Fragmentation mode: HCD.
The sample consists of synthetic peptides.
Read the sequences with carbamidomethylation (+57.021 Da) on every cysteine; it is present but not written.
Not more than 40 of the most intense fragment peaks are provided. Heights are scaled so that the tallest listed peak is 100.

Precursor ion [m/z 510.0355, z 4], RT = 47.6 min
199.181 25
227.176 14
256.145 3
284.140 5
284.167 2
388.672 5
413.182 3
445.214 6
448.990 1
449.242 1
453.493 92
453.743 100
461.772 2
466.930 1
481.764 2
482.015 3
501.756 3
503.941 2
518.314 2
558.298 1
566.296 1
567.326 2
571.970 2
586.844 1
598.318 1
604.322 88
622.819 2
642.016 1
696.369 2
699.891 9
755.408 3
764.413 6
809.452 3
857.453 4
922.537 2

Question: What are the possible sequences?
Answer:
#1 ILPWEPEHLILEYTKR (confidence 99%)

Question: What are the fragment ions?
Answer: 567.33 y(4)+, 284.17 y(4)++, 696.37 y(5)+ +E, 809.45 y(6)+ +L, 922.54 y(7)+ +I, 461.77 y(7)++, 518.31 y(8)++ +L, 586.84 y(9)++ +H, 699.89 y(11)++ +PE, 466.93 y(11)+++, 764.41 y(12)++ +E, 857.45 y(13)++ +W, 571.97 y(13)+++, 604.32 y(14)+++ +P, 453.49 y(14)++++, 642.02 y(15)+++ +L, 481.76 y(15)++++, 227.18 b(2)+ +IL, 501.76 b(8)++, 558.30 b(9)++ +L, 755.41 y(12)-H2O++, 199.18 a(2)+, 256.15 PW-CO internal, 284.14 PW internal, 413.18 PWE internal, 453.74 y(14)++++ 13C, 482.02 y(15)++++ 13C